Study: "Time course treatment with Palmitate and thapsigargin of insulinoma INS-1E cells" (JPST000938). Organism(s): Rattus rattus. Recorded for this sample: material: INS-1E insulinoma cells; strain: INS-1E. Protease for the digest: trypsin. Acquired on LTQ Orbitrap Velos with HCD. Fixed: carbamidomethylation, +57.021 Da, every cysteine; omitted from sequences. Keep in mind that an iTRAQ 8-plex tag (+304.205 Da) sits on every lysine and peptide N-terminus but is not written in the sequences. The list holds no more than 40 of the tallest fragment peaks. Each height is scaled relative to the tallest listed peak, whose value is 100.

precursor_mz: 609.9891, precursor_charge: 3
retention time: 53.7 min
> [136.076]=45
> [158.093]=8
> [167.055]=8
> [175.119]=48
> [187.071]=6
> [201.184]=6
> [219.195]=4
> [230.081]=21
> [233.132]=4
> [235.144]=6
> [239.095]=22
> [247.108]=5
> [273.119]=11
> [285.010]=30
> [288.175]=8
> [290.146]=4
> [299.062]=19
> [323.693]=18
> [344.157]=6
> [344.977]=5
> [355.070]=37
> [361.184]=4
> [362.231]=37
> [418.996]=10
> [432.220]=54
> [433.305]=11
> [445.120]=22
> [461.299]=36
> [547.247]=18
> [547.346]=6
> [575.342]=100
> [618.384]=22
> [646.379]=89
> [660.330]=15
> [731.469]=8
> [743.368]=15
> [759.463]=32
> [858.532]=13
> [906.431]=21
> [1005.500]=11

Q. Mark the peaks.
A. 175.119 is y1 +R, 290.146 is y2 +D, 361.184 is y3 +A, 432.220 is y4 +A, 547.247 is y5 +D, 660.330 is y6 +I, 362.231 is b1 +G, 461.299 is b2 +V, 575.342 is b3 +N, 646.379 is b4 +A, 759.463 is b5 +I, 858.532 is b6 +V, 158.093 is y1-NH3, 273.119 is y2-NH3, 344.157 is y3-NH3, 743.368 is y7-CH4SO, 906.431 is y8-CH4SO, 1005.500 is y9-CH4SO, 433.305 is a2, 547.346 is a3, 618.384 is a4, 731.469 is a5, 187.071 is internal DA, 136.076 is immonium Y

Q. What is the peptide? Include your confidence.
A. GVNAIVYM(ox)IDAADR
Match probability: 99%

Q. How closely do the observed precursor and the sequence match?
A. Computed m/z 609.9907, giving -2.7 ppm error.